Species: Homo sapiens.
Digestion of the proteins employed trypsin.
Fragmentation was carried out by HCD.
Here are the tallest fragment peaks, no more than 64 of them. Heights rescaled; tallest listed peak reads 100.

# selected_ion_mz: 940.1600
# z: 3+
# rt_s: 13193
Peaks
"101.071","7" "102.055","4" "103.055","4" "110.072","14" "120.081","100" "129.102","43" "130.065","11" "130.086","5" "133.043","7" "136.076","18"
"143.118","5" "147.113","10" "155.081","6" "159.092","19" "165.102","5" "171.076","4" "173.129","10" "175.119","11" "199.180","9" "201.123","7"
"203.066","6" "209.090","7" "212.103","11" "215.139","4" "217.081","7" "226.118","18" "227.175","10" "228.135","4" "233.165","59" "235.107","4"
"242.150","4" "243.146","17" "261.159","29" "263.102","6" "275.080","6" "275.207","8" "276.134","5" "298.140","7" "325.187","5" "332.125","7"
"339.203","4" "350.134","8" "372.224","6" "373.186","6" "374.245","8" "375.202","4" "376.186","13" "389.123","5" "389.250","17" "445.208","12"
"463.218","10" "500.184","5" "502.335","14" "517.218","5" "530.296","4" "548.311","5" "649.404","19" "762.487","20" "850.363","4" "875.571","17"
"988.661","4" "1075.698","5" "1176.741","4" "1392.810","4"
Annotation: 147.113 [y1 +K]; 275.207 [y2 +K]; 389.250 [y3 +N]; 502.335 [y4 +L]; 649.404 [y5 +F]; 762.487 [y6 +L]; 875.571 [y7 +I]; 988.661 [y8 +I]; 1176.741 [y10 +TS]; 1392.810 [y12 +TD]; 261.159 [b2 +LF]; 376.186 [b3 +D]; 463.218 [b4 +S]; 129.102 [y1-18]; 130.086 [y1-17]; 372.224 [y3-17]; 243.146 [b2-18]; 445.208 [b4-18]; 233.165 [a2]; 173.129 [int. SI-28]; 199.180 [int. II-28]; 201.123 [int. SI]; 203.066 [int. DS]; 217.081 [int. TD]; 227.175 [int. II]; 228.135 [int. LN]; 235.107 [int. FD-28]; 263.102 [int. FD]; 275.080 [int. C(+57.02)N]; 332.125 [int. FDS-18]; 350.134 [int. FDS]; 374.245 [int. ILF]; 375.202 [int. FLN]; 389.123 [int. C(+57.02)NN]; 517.218 [int. C(+57.02)NNK]; 120.081 [imm(F)]; 133.043 [imm(C(cam))]; 159.092 [imm(W)]
Call: LFDSIC(+57.02)NNKWFTDTSIILFLNKK picked at isotope +1
Confidence: 85%
Formula: C131H201N31O36S | Bond coverage: 13 of 22 | Observed mass: 2817.458 Da (M+1 peak)